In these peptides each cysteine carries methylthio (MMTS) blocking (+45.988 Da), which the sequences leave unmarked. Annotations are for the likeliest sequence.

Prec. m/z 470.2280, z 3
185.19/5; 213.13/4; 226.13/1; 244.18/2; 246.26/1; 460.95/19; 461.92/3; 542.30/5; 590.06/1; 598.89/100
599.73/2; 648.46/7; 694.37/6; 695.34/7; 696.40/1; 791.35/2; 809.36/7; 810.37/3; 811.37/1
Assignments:
y9++: 598.89
y10++: 648.46
y8++: 542.30
a2+: 185.19
b2+: 213.13
Peptide: LVLCDTYKHDR
Confidence: fairly high, 90%
Mass error: -1.2 ppm
Matched intensity: 68%
Bonds covered: 3 of 10
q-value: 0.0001
Neutral mass: 1407.662 Da
Residues whose order the peaks leave open: C4-R11

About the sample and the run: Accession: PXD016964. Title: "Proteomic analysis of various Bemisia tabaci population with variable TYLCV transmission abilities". Derived from Bemisia tabaci. Sample details: material: whole adult insects; medium: cotton seedlings. The digestion used trypsin. The instrument in this experiment was LTQ Orbitrap Velos. Fragment tolerance: 0.5 m/z.